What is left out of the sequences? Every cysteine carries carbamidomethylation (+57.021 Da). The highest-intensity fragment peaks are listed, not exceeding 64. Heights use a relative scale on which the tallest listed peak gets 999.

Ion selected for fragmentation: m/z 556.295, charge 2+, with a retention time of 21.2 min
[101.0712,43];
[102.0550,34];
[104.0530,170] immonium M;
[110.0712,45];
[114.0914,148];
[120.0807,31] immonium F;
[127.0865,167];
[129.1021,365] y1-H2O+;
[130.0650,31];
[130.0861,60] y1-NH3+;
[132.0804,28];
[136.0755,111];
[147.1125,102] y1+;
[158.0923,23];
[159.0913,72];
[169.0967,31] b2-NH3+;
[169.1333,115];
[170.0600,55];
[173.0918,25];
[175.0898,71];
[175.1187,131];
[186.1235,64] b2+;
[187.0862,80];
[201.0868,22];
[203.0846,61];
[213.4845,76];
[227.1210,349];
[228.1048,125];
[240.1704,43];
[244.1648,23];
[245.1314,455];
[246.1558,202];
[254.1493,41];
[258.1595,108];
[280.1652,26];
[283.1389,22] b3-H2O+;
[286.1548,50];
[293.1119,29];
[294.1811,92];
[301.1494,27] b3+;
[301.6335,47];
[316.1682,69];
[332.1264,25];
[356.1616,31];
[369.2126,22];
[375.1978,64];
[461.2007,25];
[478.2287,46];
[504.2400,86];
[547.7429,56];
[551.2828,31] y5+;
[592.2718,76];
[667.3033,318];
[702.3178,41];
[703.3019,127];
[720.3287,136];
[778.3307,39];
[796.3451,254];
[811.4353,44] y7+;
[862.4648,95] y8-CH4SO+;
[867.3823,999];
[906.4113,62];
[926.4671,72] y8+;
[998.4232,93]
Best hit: GKDFISM(+15.99)GLK
Probability: 0.90
Modified residues: oxidation on M7
Formula: C49H82N12O15S
Calculated mass: 1110.5743 Da
Bond coverage: 4 of 9
Measured neutral mass: 1110.575 Da

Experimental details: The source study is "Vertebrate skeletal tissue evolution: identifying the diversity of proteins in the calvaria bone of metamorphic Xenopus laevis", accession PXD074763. Derived from Xenopus laevis. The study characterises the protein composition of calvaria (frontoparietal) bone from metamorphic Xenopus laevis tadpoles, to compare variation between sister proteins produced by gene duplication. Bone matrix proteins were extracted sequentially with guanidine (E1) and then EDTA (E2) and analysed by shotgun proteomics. The sample: material: calvaria bone (frontoparietal); time: stage NF60 (metamorphic tadpole). The peptides result from digestion with trypsin. Spectra were acquired by HCD fragmentation; the instrument was Q Exactive HF-X.